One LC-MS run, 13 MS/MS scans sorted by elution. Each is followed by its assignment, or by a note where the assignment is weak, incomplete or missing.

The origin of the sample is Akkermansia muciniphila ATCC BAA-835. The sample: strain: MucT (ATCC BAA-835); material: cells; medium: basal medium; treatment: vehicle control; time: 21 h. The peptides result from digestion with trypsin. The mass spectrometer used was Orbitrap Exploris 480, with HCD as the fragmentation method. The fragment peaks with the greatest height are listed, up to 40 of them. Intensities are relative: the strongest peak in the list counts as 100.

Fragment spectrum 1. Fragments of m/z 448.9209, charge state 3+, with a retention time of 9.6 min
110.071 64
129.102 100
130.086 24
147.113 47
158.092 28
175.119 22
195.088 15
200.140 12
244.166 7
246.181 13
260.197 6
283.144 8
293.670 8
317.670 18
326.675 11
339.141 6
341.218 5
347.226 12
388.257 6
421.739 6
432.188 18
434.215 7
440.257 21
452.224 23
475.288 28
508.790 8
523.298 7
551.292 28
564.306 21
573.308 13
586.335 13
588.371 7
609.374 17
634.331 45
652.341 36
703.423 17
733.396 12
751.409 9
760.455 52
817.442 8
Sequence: AKEAKNDLSGAIK (prob. 99%)
Modified residues: none
Formula: C57H101N17O20
Calculated mass: 1343.7409 Da
Species: Akkermansia muciniphila
Peak identities: 129.102 [y1-H2O] | 130.086 [y1-NH3] | 147.113 [y1] | 200.140 [b2] | 260.197 [y2] | 388.257 [y4] | 475.288 [y5] | 508.790 [y10 2+] | 564.306 [y11-H2O 2+] | 573.308 [y11 2+] | 588.371 [y6] | 817.442 [y8]
Probably mixed in: HGGSIVTVK (2+, m/z 449.26): 195.088 [b2] | 246.181 [y2] | 339.141 [b4] | 347.226 [y3] | 452.224 [b5] | 551.292 [b6] | 652.341 [b7] | 751.409 [b8] | 760.455 [y8]

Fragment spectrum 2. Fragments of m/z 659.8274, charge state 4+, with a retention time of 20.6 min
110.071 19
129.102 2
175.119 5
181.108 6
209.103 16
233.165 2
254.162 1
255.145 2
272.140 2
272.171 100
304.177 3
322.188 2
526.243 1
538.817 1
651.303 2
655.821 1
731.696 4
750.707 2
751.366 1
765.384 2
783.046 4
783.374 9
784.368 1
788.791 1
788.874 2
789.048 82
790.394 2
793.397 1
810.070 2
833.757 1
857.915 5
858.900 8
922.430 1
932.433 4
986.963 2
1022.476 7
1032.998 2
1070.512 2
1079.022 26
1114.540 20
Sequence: HALAEEERDLLERQNMEKGDPR (prob. 90%)
Modified residues: none
Formula: C108H178N36O39S
Calculated mass: 2635.2773 Da
Species: Akkermansia muciniphila
Peak identities: 110.071 [Imm-H] | 175.119 [y1] | 181.108 [a2] | 209.103 [b2] | 254.162 [y2-H2O] | 255.145 [y2-NH3] | 272.171 [y2] | 304.177 [b3-H2O] | 322.188 [b3] | 526.243 [b9 2+] | 651.303 [b6] | 731.696 [b18 3+] | 750.707 [b19 3+] | 789.048 [b20 3+] | 793.397 [y13 2+] | 810.070 [y20 3+] | 833.757 [y21 3+] | 1032.998 [b17 2+]

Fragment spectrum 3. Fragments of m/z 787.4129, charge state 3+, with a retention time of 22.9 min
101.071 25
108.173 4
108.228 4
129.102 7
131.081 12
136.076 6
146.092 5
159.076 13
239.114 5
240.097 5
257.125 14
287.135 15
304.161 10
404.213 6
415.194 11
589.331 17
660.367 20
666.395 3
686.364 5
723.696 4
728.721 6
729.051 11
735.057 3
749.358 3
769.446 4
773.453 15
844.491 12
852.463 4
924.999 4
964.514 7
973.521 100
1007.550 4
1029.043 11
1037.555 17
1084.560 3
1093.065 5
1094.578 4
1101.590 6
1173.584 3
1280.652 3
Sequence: SAQQPAVRLEGESYALAGKAGEK (prob. 99%)
Modified residues: none
Formula: C101H166N30O35
Calculated mass: 2359.2132 Da
Species: Akkermansia muciniphila
Peak identities: 101.071 [Imm-Q] | 129.102 [y1-H2O] | 131.081 [a2] | 136.076 [Imm-Y] | 159.076 [b2] | 257.125 [int QQ] | 287.135 [b3] | 404.213 [y4] | 415.194 [b4] | 589.331 [y6] | 660.367 [y7] | 666.395 [int PAVRLE] | 773.453 [y8] | 844.491 [y9] | 924.999 [y18 2+] | 964.514 [y19-H2O 2+] | 973.521 [y19 2+] | 1007.550 [y10] | 1029.043 [y20-NH3 2+] | 1037.555 [y20 2+] | 1093.065 [y21-NH3 2+] | 1094.578 [y11] | 1101.590 [y21 2+] | 1280.652 [y13]

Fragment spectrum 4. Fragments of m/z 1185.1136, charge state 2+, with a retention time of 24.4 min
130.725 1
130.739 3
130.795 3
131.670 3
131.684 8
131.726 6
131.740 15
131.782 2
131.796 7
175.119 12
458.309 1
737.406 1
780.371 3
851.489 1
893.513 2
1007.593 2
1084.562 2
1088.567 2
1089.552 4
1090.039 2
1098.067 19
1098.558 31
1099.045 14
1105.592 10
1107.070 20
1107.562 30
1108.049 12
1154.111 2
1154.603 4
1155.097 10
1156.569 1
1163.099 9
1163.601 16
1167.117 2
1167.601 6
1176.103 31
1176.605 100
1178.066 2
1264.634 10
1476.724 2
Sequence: RFAAYKRPDLVTGNPTMFER (prob. 90%)
Modified residues: none
Formula: C106H165N31O29S
Calculated mass: 2368.2110 Da
Species: Akkermansia muciniphila
Peak identities: 175.119 [y1] | 737.406 [b6] | 780.371 [y6] | 893.513 [b7] | 1088.567 [b9-NH3] | 1089.552 [b19-NH3 2+] | 1098.067 [b19 2+] | 1098.558 [y19-NH3 2+] | 1105.592 [b9] | 1107.070 [y19 2+] | 1107.562 [y19 2+ isotope] | 1176.103 [p-H2O 2+] | 1176.605 [p-NH3 2+] | 1264.634 [y11] | 1476.724 [y13]

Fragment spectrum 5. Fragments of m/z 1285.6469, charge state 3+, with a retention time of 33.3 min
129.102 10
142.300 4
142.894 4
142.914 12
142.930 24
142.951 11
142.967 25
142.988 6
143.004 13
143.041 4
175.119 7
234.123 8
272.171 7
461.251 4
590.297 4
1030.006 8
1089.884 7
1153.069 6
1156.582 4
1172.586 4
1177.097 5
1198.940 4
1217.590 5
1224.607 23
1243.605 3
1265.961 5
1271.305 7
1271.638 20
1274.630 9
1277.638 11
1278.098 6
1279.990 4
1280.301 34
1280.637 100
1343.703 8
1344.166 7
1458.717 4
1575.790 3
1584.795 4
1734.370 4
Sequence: NFKAEVYVLTKEEGGRHTPFFNNYRPQFYFR (prob. 60%); or something else (prob. 40%)
Peak identities: 175.119 [y1] | 234.123 [a2] | 461.251 [b4] | 590.297 [b5] | 1217.590 [b21-NH3 2+] | 1274.630 [b22-NH3 2+] | 1279.990 [p-NH3 3+]

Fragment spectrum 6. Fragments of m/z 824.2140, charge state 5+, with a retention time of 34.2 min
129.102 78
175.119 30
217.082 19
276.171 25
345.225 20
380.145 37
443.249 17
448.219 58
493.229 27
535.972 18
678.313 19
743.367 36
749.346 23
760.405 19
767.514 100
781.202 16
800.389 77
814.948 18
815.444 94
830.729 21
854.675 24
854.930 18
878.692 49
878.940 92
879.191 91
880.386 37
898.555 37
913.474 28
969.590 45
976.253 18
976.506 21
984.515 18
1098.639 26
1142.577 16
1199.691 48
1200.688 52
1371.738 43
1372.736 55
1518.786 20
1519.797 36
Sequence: SEYILPHVDGYLKLGQDYDCSDIHLAVNSRPTWRR (prob. 60%); or something else (prob. 40%)
Peak identities: 175.119 [y1] | 217.082 [b2] | 380.145 [b3] | 493.229 [b4] | 535.972 [y13 3+]
Probably mixed in: KFGDTEAMPLLVAVR (2+, m/z 823.95): 276.171 [b2] | 345.225 [y3] | 448.219 [b4] | 678.313 [b6] | 749.346 [b7] | 767.514 [y7] | 880.386 [b8] | 898.555 [y8] | 969.590 [y9] | 1098.639 [y10] | 1371.738 [y13]

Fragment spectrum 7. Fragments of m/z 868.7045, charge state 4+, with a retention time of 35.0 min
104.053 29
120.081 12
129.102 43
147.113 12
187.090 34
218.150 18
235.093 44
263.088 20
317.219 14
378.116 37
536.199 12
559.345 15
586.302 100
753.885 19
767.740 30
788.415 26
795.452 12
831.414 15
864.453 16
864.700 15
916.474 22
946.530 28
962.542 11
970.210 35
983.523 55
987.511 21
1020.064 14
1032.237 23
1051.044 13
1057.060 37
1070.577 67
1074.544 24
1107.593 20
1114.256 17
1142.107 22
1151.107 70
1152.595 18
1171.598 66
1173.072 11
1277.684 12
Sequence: MMDWAGVKGLAAKFPVRGANLSPSAQNDLEVAK (prob. 99%)
Modified residues: none
Formula: C153H247N43O45S2
Calculated mass: 3470.7803 Da
Species: Akkermansia muciniphila
Peak identities: 104.053 [Imm-M] | 120.081 [Imm-F] | 129.102 [y1-H2O] | 147.113 [y1] | 218.150 [y2] | 235.093 [a2] | 263.088 [b2] | 317.219 [y3] | 378.116 [b3] | 559.345 [y5] | 586.302 [y11 2+] | 753.885 [b14 2+] | 767.740 [b22 3+] | 788.415 [y7] | 864.453 [p-NH3 4+] | 864.700 [p-NH3 4+ isotope] | 916.474 [y8] | 946.530 [y28 3+] | 970.210 [y29 3+] | 983.523 [y19 2+] | 987.511 [y9] | 1032.237 [y30 3+] | 1051.044 [b20 2+] | 1057.060 [y20 2+] | 1070.577 [y31 3+] | 1074.544 [y10] | 1107.593 [b21 2+] | 1114.256 [y32 3+] | 1142.107 [b22-H2O 2+] | 1151.107 [b22 2+] | 1171.598 [y11]

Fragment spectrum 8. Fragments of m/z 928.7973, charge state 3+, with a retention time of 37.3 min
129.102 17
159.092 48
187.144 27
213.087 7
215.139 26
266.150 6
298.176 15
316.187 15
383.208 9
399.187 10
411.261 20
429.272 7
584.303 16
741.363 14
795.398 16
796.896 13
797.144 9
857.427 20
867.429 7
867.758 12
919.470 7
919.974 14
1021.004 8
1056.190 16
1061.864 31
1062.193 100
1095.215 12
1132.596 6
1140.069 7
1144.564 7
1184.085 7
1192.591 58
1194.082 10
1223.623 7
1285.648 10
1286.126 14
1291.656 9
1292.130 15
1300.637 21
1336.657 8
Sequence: ITWPEDISRAEMLMELKHLRNDS (prob. 60%); or something else (prob. 40%)
Peak identities: 159.092 [Imm-W] | 187.144 [a2] | 215.139 [b2] | 383.208 [b3-H2O] | 741.363 [y6] | 795.398 [y20 3+] | 857.427 [y21 3+] | 1184.085 [y20-NH3 2+] | 1192.591 [y20 2+] | 1285.648 [y21 2+]

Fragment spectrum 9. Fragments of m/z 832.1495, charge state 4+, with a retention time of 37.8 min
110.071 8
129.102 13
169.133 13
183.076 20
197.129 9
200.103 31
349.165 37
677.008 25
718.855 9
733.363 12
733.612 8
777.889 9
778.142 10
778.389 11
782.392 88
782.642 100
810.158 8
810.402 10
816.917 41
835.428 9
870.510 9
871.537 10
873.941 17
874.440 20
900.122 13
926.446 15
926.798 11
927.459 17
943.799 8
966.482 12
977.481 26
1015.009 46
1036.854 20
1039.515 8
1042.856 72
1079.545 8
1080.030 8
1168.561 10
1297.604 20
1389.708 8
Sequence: SGGDEGRPVALEEPGQNPVSAAFRQVAEQCAR (prob. 90%)
Modified residues: none
Formula: C138H221N45O49S
Calculated mass: 3324.5905 Da
Species: Akkermansia muciniphila
Peak identities: 349.165 [y3] | 677.008 [y19 3+] | 718.855 [y13 2+] | 810.402 [y31 4+] | 816.917 [y15 2+] | 873.941 [y16 2+] | 874.440 [y16 2+ isotope] | 926.446 [b10] | 966.482 [y18 2+] | 1015.009 [y19 2+] | 1039.515 [b11] | 1168.561 [b12] | 1297.604 [b13]

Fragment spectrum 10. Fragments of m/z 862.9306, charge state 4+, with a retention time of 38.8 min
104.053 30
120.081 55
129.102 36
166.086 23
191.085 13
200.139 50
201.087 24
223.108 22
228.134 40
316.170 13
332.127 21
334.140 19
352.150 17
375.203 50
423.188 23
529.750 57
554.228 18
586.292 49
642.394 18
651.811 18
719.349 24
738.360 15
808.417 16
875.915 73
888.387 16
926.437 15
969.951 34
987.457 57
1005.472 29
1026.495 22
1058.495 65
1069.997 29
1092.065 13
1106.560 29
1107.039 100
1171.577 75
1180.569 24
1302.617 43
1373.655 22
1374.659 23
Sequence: AKPIMLEPIMSVEASTPTDYQGDIMGDLNRR (prob. 90%)
Modified residues: none
Formula: C147H242N40O49S3
Calculated mass: 3447.6836 Da
Species: Akkermansia muciniphila
Peak identities: 104.053 [Imm-M] | 200.139 [b2] | 719.349 [y12 2+] | 875.915 [y15 2+] | 926.437 [y16 2+] | 969.951 [y17 2+] | 1005.472 [y18 2+] | 1069.997 [y19 2+] | 1171.577 [b22-H2O 2+] | 1180.569 [b22 2+]
Probably mixed in: SMPSREEAVALMAEGF (2+, m/z 862.91): 166.086 [y1] | 223.108 [y2] | 352.150 [y3] | 423.188 [y4] | 554.228 [y5] | 888.387 [b8] | 987.457 [b9] | 1058.495 [b10] | 1302.617 [b12] | 1373.655 [b13]

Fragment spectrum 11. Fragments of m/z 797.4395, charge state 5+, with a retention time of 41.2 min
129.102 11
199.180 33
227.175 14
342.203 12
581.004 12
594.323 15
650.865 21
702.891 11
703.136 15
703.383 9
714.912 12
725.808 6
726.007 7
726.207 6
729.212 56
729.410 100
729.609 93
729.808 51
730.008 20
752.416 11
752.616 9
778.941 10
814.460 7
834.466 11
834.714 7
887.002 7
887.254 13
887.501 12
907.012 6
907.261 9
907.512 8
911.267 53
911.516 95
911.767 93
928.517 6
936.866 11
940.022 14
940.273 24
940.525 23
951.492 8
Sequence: LLDPPLHEFLPQTKEQQLDLAQKIGMPVEVIMRR (prob. 90%)
Modified residues: none
Formula: C179H296N48O50S2
Calculated mass: 3982.1536 Da
Species: Akkermansia muciniphila
Peak identities: 199.180 [a2] | 227.175 [b2] | 342.203 [b3] | 581.004 [y15 3+] | 594.323 [y10 2+] | 650.865 [y11 2+] | 714.912 [y12 2+] | 778.941 [y13 2+] | 814.460 [y14 2+] | 928.517 [y16 2+]

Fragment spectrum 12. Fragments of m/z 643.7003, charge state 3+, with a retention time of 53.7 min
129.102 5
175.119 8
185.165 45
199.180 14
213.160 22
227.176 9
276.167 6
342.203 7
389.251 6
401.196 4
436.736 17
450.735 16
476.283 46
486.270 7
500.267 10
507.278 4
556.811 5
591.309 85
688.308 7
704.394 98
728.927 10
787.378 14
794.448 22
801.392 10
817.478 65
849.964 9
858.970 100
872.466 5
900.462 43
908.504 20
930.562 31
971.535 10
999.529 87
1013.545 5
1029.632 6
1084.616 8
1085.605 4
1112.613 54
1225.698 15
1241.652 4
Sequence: LVEMGRDVVILLDSLTR (prob. 99%)
Modified residues: none
Formula: C84H149N23O26S
Calculated mass: 1928.0765 Da
Species: Akkermansia muciniphila
Peak identities: 175.119 [y1] | 185.165 [a2] | 199.180 [int IL-CO] | 213.160 [b2] | 227.176 [int IL] | 276.167 [y2] | 342.203 [b3] | 389.251 [y3] | 401.196 [b7 2+] | 450.735 [b8 2+] | 476.283 [y4] | 500.267 [b9 2+] | 556.811 [b10 2+] | 591.309 [y5] | 704.394 [y6] | 728.927 [y13 2+] | 794.448 [y14 2+] | 801.392 [b7] | 817.478 [y7] | 849.964 [y15-H2O 2+] | 858.970 [y15 2+] | 872.466 [a8] | 900.462 [b8] | 908.504 [y16 2+] | 930.562 [y8] | 971.535 [a9] | 999.529 [b9] | 1029.632 [y9] | 1084.616 [a10] | 1112.613 [b10] | 1225.698 [b11]

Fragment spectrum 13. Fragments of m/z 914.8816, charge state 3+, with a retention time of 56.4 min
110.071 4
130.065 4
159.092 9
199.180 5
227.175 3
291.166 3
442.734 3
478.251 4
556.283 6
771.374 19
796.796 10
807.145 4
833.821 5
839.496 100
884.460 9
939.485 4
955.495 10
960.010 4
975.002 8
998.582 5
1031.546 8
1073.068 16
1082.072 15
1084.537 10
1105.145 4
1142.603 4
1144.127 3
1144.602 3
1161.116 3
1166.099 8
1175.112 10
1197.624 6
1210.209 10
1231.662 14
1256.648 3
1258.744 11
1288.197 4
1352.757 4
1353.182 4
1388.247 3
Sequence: LLPPLNVSEEEIQQALAIIRRVLK (prob. 60%); or something else (prob. 40%)
Peak identities: 199.180 [a2] | 227.175 [b2] | 807.145 [y21 3+] | 839.496 [y22 3+] | 998.582 [y17 2+] | 1105.145 [y19 2+] | 1210.209 [y21 2+] | 1258.744 [y22 2+]
Probably mixed in: ETSLIRDVLDNLELEHALTWLLEAISQHQSGK (4+, m/z 915.48): 291.166 [y3] | 556.283 [y5] | 771.374 [y7] | 884.460 [y8] | 955.495 [y9] | 1084.537 [y10] | 1142.603 [b10] | 1197.624 [y11] | 1256.648 [b11]